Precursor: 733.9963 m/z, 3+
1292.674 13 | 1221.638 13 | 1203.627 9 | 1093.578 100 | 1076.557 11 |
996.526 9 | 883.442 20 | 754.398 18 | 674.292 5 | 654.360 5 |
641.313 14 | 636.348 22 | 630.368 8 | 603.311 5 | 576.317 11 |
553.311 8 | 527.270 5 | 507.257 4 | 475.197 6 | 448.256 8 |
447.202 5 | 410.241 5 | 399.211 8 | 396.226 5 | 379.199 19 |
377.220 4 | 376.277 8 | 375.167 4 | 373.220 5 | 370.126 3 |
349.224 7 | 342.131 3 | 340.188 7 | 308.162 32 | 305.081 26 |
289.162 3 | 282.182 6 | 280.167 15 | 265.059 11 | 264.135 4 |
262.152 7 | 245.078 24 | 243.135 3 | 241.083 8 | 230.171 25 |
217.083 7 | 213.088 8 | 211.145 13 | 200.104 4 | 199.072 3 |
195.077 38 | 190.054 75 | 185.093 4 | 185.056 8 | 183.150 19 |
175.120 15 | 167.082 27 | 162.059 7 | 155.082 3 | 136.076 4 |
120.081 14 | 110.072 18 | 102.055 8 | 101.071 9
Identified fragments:
101.071	imm. Q
102.055	imm. E
110.072	imm. H
162.059	a1
175.120	y1
183.150	internal-PL-CO
190.054	b1
200.104	internal-AQ
211.145	internal-PL
217.083	internal-DE-CO
241.083	b2-CH4SO
243.135	internal-LE
245.078	internal-DE
262.152	y2
264.135	y4(2+)
265.059	internal-PS(ph)
282.182	internal-PLA
305.081	b2
340.188	internal-PLE
342.131	internal-DEP
370.126	b3-CH4SO
399.211	y3
410.241	internal-PLAQ
475.197	internal-PS(ph)PL
527.270	y4
641.313	y5
674.292	internal-PS(ph)PLAQ
754.398	y6
883.442	y7
996.526	y8
1076.557	y9-NH3
1093.578	y9
1203.627	y10-H2O
1221.638	y10
1292.674	y11
Shortlist:
  (ac)-M(ox)DEPS(ph)PLAQPLELNQHSR (confidence 99%)
Formula: C89H143N26O35PS | Mass error: +0.1 ppm | Organism: Homo sapiens | Precursor neutral mass: 2198.967 Da | Residues the ladder does not order: E3-L7

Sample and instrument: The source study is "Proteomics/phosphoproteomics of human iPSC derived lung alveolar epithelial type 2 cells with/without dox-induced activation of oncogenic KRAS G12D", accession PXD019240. Organism(s): Homo sapiens. The sample: strain: iPSC line with NKX2-1 GFP and SFTPC tdTomato reporters; material: iPSC-derived alveolar epithelial type 2 cells; genotype: doxycycline-inducible KRAS G12D in AAVS1; extract: phosphopeptide enrichment; tmt mix: doxycycline vs vehicle. Digestion protease: trypsin. Mass spectrometer used: Q Exactive HF-X. Peaks come from MaxQuant's processed lists, in which most multiply charged fragments are given as 1+.